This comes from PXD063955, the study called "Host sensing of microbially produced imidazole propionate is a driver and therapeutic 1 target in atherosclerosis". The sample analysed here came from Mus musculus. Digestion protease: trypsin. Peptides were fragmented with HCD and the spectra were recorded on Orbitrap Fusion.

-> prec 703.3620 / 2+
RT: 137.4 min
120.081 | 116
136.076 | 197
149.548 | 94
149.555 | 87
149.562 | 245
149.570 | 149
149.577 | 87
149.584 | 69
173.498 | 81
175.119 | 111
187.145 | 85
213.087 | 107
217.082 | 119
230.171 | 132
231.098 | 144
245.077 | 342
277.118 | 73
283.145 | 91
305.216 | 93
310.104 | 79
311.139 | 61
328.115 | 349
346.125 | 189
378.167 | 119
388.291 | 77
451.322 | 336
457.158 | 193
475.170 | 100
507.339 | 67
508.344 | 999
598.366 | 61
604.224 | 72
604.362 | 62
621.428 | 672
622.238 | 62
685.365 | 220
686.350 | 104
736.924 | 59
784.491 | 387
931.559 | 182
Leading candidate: DETEFYLGK(+304.21) (confidence 99%)
Formula: C58[13C]7H97N11[15N]2O21; Calculated mass: 1404.7098 Da; Matched intensity: 73%; Cleavages seen: 7 of 8; Protein's organism: Mus musculus; Residues whose order the peaks leave open: D1-E2
Peak labels: 120.081 immonium F, 136.076 immonium Y, 213.087 int ET-H2O, 217.082 a2+, 231.098 int ET, 245.077 b2+, 277.118 int EF, 283.145 int FY-CO, 305.216 cleaved tag, 311.139 int FY, 328.115 b3-H2O+, 346.125 b3+, 378.167 int TEF, 451.322 y1+, 457.158 b4-H2O+, 475.170 b4+, 508.344 y2+, 604.224 b5-H2O+, 621.428 y3+, 622.238 b5+, 784.491 y4+, 931.559 y5+